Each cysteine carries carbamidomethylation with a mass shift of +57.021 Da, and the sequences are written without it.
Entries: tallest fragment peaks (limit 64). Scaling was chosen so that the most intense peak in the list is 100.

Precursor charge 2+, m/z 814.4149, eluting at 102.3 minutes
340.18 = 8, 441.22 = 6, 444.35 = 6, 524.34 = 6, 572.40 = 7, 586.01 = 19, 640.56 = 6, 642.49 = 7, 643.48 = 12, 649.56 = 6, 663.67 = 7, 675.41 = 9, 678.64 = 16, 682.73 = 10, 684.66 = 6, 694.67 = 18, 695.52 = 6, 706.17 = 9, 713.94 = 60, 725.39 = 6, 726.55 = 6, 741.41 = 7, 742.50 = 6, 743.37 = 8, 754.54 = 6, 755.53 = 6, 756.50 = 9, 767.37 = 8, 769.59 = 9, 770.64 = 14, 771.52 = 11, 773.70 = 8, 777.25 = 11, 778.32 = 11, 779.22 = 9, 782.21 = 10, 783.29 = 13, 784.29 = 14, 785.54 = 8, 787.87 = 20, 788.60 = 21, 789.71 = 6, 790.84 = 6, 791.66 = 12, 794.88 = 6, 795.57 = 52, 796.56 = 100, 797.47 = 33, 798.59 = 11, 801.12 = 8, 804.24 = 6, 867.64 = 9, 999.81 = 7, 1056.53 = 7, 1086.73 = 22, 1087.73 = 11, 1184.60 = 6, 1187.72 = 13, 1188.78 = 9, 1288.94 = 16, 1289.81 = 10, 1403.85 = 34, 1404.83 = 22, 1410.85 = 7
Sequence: SHDTTSNT(fo)LAQLLAK
Chance of being right: 80%
Other candidates: SHDTTS(fo)NTLAQLLAK (10%); something unlisted (10%)
Localization is not certain.
From protein: Caveolae-associated protein 3 (CAVIN3, Q969G5); Taxon: Homo sapiens; Measured neutral mass: 1626.815 Da
Annotated peaks (top candidate):
340.18 = 8 [b3], 441.22 = 6 [b4], 444.35 = 6 [y4], 524.34 = 6 [b5-H2O], 572.40 = 7 [y5], 586.01 = 19 [unassigned], 640.56 = 6 [unassigned], 642.49 = 7 [unassigned], 643.48 = 12 [y6], 649.56 = 6 [unassigned], 663.67 = 7 [unassigned], 675.41 = 9 [unassigned], 678.64 = 16 [unassigned], 682.73 = 10 [unassigned], 684.66 = 6 [unassigned], 694.67 = 18 [unassigned], 695.52 = 6 [unassigned], 706.17 = 9 [b13++], 713.94 = 60 [unassigned], 725.39 = 6 [b7-H2O], 726.55 = 6 [unassigned], 741.41 = 7 [unassigned], 742.50 = 6 [unassigned], 743.37 = 8 [b7], 754.54 = 6 [unassigned], 755.53 = 6 [unassigned], 756.50 = 9 [y7], 767.37 = 8 [unassigned], 769.59 = 9 [unassigned], 770.64 = 14 [unassigned], 771.52 = 11 [unassigned], 773.70 = 8 [unassigned], 777.25 = 11 [unassigned], 778.32 = 11 [unassigned], 779.22 = 9 [unassigned], 782.21 = 10 [unassigned], 783.29 = 13 [unassigned], 784.29 = 14 [unassigned], 785.54 = 8 [unassigned], 787.87 = 20 [unassigned], 788.60 = 21 [unassigned], 789.71 = 6 [unassigned], 790.84 = 6 [unassigned], 791.66 = 12 [unassigned], 794.88 = 6 [unassigned], 795.57 = 52 [unassigned], 796.56 = 100 [unassigned], 797.47 = 33 [unassigned], 798.59 = 11 [unassigned], 801.12 = 8 [unassigned], 804.24 = 6 [unassigned], 867.64 = 9 [y8-H2O], 999.81 = 7 [y9], 1056.53 = 7 [b10], 1086.73 = 22 [y10], 1087.73 = 11 [y10 isotope], 1184.60 = 6 [b11], 1187.72 = 13 [y11], 1188.78 = 9 [y11 isotope], 1288.94 = 16 [y12], 1289.81 = 10 [y12 isotope], 1403.85 = 34 [y13], 1404.83 = 22 [y13 isotope], 1410.85 = 7 [b13]

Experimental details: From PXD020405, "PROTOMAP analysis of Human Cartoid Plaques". Species: Homo sapiens. Recorded for this sample: material: carotid atherosclerotic plaque tissue; clinical group: carotid atherosclerosis; method: SDS-PAGE in-gel tryptic digest, label-free LC-MS/MS; fraction: gel band 14. Proteins were digested with trypsin. The method of fragmentation was CID. Expect fragment mass errors of up to 0.5 m/z.